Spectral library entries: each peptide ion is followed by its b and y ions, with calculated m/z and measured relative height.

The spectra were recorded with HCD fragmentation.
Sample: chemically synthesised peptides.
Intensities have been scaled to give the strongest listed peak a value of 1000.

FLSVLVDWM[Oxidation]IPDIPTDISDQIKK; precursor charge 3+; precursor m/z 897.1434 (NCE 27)
• (147.113; 32) [y1]
• (261.160; 732) [b2]
• (275.208; 72) [y2]
• (348.192; 369) [b3]
• (416.250; 49) [y7(2+)]
• (447.260; 185) [b4]
• (473.764; 27) [y8(2+)]
• (516.350; 117) [y4]
• (560.344; 209) [b5]
• (572.814; 732) [y10(2+)]
• (629.356; 108) [y11(2+)]
• (659.413; 101) [b6]
• (718.409; 151) [y6]
• (735.396; 624) [y13(2+)]
• (791.938; 173) [y14(2+)]
• (831.493; 117) [y7]
• (865.456; 166) [y15(2+)]
• (946.520; 74) [y8]
• (958.495; 342) [y16(2+)]
• (1016.009; 539) [y17(2+)]
• (1047.568; 72) [y9]
• (1065.543; 549) [y18(2+)]
• (1107.554; 80) [b9]
• (1122.085; 493) [y19(2+)]
• (1144.621; 1000) [y10]
• (1171.619; 153) [y20(2+)]
• (1215.135; 651) [y21(2+)]
• (1220.638; 117) [b10]
• (1257.705; 159) [y11]
• (1372.732; 38) [y12]
• (1469.785; 992) [y13]
• (1582.869; 82) [y14]

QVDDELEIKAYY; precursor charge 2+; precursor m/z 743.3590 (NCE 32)
• (182.081; 509) [y1]
• (228.134; 406) [b2]
• (343.161; 72) [b3]
• (345.145; 583) [y2]
• (416.182; 45) [y3]
• (458.188; 61) [b4]
• (544.277; 1000) [y4]
• (587.231; 116) [b5]
• (652.822; 22) [b11(2+)]
• (657.361; 416) [y5]
• (700.315; 72) [b6]
• (786.403; 252) [y6]
• (829.357; 117) [b7]
• (899.487; 163) [y7]
• (942.441; 116) [b8]
• (1028.530; 49) [y8]
• (1141.573; 72) [b10]
• (1143.557; 37) [y9]
• (1258.584; 157) [y10]
• (1357.652; 21) [y11]

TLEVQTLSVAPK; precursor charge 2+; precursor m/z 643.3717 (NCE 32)
• (147.113; 329) [y1]
• (215.139; 1000) [b2]
• (244.166; 932) [y2]
• (315.203; 316) [y3]
• (344.182; 630) [b3]
• (414.271; 72) [y4]
• (422.250; 66) [y8(2+)]
• (443.250; 69) [b4]
• (501.303; 346) [y5]
• (536.306; 55) [y10(2+)]
• (571.309; 68) [b5]
• (614.387; 172) [y6]
• (715.435; 463) [y7]
• (843.493; 523) [y8]
• (942.562; 383) [y9]
• (1071.604; 555) [y10]

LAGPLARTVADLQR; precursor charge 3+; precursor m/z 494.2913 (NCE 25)
• (175.119; 7) [y1]
• (185.128; 119) [b2]
• (242.150; 24) [b3]
• (301.666; 2) [y5(2+)]
• (303.178; 2) [y2]
• (339.203; 1) [b4]
• (390.740; 1) [b8(2+)]
• (416.262; 33) [y3]
• (440.274; 3) [b9(2+)]
• (452.287; 2) [b5]
• (479.775; 6) [y8(2+)]
• (515.294; 43) [y9(2+)]
• (531.289; 15) [y4]
• (571.836; 55) [y10(2+)]
• (602.326; 30) [y5]
• (620.362; 128) [y11(2+)]
• (648.873; 1000) [y12(2+)]
• (684.391; 497) [y13(2+)]
• (701.394; 2) [y6]
• (802.442; 3) [y7]

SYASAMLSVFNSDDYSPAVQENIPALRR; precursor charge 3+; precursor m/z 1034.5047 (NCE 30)
• (175.119; 239) [y1]
• (251.103; 298) [b2]
• (322.140; 162) [b3]
• (480.209; 97) [b5]
• (548.815; 93) [y9(2+)]
• (807.442; 539) [y14(2+)]
• (864.955; 291) [y15(2+)]
• (965.984; 181) [y17(2+)]
• (1023.006; 248) [y18(2+)]
• (1096.540; 797) [y19(2+)]
• (1146.074; 393) [y20(2+)]
• (1189.590; 1000) [y21(2+)]
• (1246.132; 426) [y22(2+)]
• (1311.653; 317) [y23(2+)]
• (1347.171; 152) [y24(2+)]
• (1390.687; 202) [y25(2+)]
• (1426.206; 178) [y26(2+)]

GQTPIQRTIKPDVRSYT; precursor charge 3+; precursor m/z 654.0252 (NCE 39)
• (120.066; 49) [y1]
• (186.087; 635) [b2]
• (283.129; 20) [y2]
• (287.135; 96) [b3]
• (391.219; 7) [b7(2+)]
• (419.209; 49) [y7(2+)]
• (483.256; 20) [y8(2+)]
• (526.262; 38) [y4]
• (625.330; 1000) [y5]
• (668.373; 22) [y11(2+)]
• (732.402; 35) [y12(2+)]
• (740.357; 87) [y6]
• (781.432; 17) [b7]
• (788.944; 40) [y13(2+)]
• (837.410; 286) [y7]
• (882.479; 16) [b8]
• (887.994; 54) [y15(2+)]
• (965.505; 51) [y8]
• (995.563; 14) [b9]
• (1078.589; 25) [y9]
• (1123.658; 19) [b10]
• (1179.637; 28) [y10]

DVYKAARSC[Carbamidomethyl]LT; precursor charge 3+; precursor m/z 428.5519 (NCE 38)
• (120.066; 1000) [y1]
• (215.103; 382) [b2]
• (233.150; 25) [y2]
• (378.166; 36) [b3]
• (402.722; 93) [b7(2+)]
• (446.238; 64) [b8(2+)]
• (453.745; 18) [y8(2+)]
• (526.253; 71) [b9(2+)]
• (577.298; 43) [b5]
• (707.350; 25) [y6]
• (778.388; 203) [y7]
• (804.436; 13) [b7]
• (891.468; 24) [b8]
• (906.483; 15) [y8]
• (1051.499; 23) [b9]

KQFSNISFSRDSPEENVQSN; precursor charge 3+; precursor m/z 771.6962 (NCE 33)
• (133.061; 966) [y1]
• (220.093; 768) [y2]
• (257.161; 123) [b2]
• (348.151; 238) [y3]
• (404.229; 92) [b3]
• (491.261; 45) [b4]
• (605.304; 187) [b5]
• (655.828; 67) [b11(2+)]
• (699.344; 303) [b12(2+)]
• (718.388; 177) [b6]
• (805.420; 50) [b7]
• (812.392; 466) [b14(2+)]
• (876.913; 545) [b15(2+)]
• (933.935; 1000) [b16(2+)]
• (952.489; 85) [b8]
• (983.469; 237) [b17(2+)]
• (1047.498; 98) [b18(2+)]

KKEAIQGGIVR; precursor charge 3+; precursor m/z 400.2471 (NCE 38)
• (129.102; 316) [b2(2+)]
• (175.119; 999) [y1]
• (194.139; 33) [y3(2+)]
• (222.650; 16) [y4(2+)]
• (229.142; 39) [b4(2+)]
• (251.161; 10) [y5(2+)]
• (257.197; 111) [b2]
• (274.187; 660) [y2]
• (285.684; 32) [b5(2+)]
• (386.240; 31) [b3]
• (387.271; 132) [y3]
• (444.293; 256) [y4]
• (457.277; 132) [b4]
• (501.314; 1000) [y5]
• (570.361; 46) [b5]
• (629.373; 204) [y6]
• (742.457; 4) [y7]
• (813.494; 11) [y8]
• (942.537; 6) [y9]

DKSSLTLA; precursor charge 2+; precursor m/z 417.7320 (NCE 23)
• (203.139; 500) [y2]
• (244.129; 54) [b2]
• (304.187; 46) [y3]
• (316.666; 55) [b6(2+)]
• (331.161; 33) [b3]
• (373.208; 21) [b7(2+)]
• (417.271; 29) [y4]
• (418.193; 81) [b4]
• (531.277; 170) [b5]
• (591.335; 5) [y6]
• (632.325; 1000) [b6]
• (745.409; 398) [b7]

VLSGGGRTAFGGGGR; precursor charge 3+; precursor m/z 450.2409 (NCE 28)
• (173.595; 1) [y4(2+)]
• (175.119; 4) [y1]
• (202.106; 1) [y5(2+)]
• (213.160; 63) [b2]
• (232.140; 1) [y2]
• (275.640; 2) [y6(2+)]
• (289.162; 2) [y3]
• (300.192; 5) [b3]
• (346.183; 4) [y4]
• (400.225; 1) [b9(2+)]
• (403.205; 15) [y5]
• (439.733; 1) [y9(2+)]
• (468.244; 4) [y10(2+)]
• (496.755; 23) [y11(2+)]
• (525.265; 97) [y12(2+)]
• (550.273; 9) [y6]
• (559.291; 1) [b13(2+)]
• (568.781; 1000) [y13(2+)]
• (621.310; 7) [y7]
• (625.323; 120) [y14(2+)]
• (722.358; 8) [y8]
• (799.442; 1) [b9]

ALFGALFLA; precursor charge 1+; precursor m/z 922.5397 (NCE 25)
• (203.139; 55) [y2]
• (332.197; 74) [b3]
• (350.207; 37) [y3]
• (389.218; 255) [b4]
• (460.255; 619) [b5]
• (463.292; 36) [y4]
• (573.340; 913) [b6]
• (720.408; 1000) [b7]
• (738.419; 71) [y7]
• (833.492; 412) [b8]

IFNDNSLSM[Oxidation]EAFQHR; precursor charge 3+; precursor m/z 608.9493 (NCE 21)
• (156.593; 1) [y2(2+)]
• (175.119; 13) [y1]
• (220.622; 1) [y3(2+)]
• (261.160; 267) [b2]
• (294.156; 2) [y4(2+)]
• (312.178; 17) [y2]
• (329.675; 6) [y5(2+)]
• (375.203; 23) [b3]
• (394.196; 3) [y6(2+)]
• (440.236; 15) [y3]
• (467.714; 10) [y7(2+)]
• (490.230; 17) [b4]
• (511.230; 32) [y8(2+)]
• (567.772; 21) [y9(2+)]
• (587.305; 25) [y4]
• (604.273; 23) [b5]
• (611.288; 46) [y10(2+)]
• (658.342; 13) [y5]
• (668.309; 79) [y11(2+)]
• (691.305; 5) [b6]
• (725.823; 116) [y12(2+)]
• (782.844; 1000) [y13(2+)]
• (787.385; 13) [y6]
• (804.389; 3) [b7]
• (825.865; 3) [b14(2+)]
• (856.378; 329) [y14(2+)]
• (934.420; 4) [y7]
• (1021.452; 10) [y8]
• (1134.536; 2) [y9]
• (1167.499; 1) [b10]
• (1221.568; 1) [y10]

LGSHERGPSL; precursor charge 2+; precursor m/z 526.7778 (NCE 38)
• (110.071; 338) [imm H]
• (132.102; 92) [y1]
• (171.113; 242) [b2]
• (219.134; 40) [y2]
• (258.145; 29) [b3]
• (316.187; 77) [y3]
• (340.677; 16) [b6(2+)]
• (369.188; 73) [b7(2+)]
• (373.208; 58) [y4]
• (395.204; 53) [b4]
• (398.209; 1000) [y7(2+)]
• (417.714; 65) [b8(2+)]
• (441.725; 295) [y8(2+)]
• (461.230; 308) [b9(2+)]
• (470.236; 668) [y9(2+)]
• (524.246; 46) [b5]
• (529.309; 372) [y5]
• (658.352; 976) [y6]
• (680.347; 50) [b6]
• (737.369; 84) [b7]
• (795.411; 385) [y7]
• (882.443; 280) [y8]
• (921.454; 97) [b9]
• (939.464; 641) [y9]